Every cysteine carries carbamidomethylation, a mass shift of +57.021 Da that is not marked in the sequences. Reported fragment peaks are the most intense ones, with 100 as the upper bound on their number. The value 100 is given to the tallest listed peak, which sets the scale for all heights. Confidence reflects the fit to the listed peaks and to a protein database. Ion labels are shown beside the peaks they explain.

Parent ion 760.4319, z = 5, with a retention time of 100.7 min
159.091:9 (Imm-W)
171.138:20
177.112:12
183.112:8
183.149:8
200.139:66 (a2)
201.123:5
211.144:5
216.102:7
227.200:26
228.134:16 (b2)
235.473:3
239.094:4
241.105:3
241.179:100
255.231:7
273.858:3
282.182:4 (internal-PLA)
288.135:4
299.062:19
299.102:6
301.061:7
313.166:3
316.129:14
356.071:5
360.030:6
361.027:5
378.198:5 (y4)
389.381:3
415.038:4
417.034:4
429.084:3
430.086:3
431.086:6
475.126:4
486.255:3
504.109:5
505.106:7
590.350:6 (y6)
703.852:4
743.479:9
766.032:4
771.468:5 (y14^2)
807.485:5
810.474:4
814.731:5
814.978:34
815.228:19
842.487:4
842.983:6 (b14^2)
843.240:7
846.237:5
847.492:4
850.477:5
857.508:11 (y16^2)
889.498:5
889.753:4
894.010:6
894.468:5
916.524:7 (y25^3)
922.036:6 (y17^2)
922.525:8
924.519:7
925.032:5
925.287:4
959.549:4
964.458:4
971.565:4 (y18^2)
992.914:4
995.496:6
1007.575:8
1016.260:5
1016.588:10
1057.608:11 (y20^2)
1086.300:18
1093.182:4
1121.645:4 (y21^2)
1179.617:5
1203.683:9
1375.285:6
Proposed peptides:
1. NIWEPLAVKLQTYKTAVETAILLLRIDDIVSGSK (prob. 90%)
Modified residues: none; Elemental formula: C174H289N43O51; Monoisotopic mass: 3797.1343 Da; Mass error: -2.9 ppm; Backbone bonds with an ion: 10 of 33; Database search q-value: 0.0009; Protein: T-complex protein 1 subunit gamma (CCT3, P48605); Organism: Drosophila melanogaster; Stretches of unproven order: N1-I2, W3-K9, L10-Y13, T15-A16, T19-A20, I21-D28, I29-V30, S31-K34

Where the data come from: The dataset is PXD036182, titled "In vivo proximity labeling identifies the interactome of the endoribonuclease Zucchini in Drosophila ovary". Organism(s): Drosophila melanogaster. Experimental condition: material: ovary; genotype: transgenic Zucchini-TurboID; treatment: bait: Zucchini-TurboID; extract: streptavidin-enriched biotinylated peptides. Protease: trypsin. Mass spectrometer: Orbitrap Eclipse. Fragmentation method: HCD.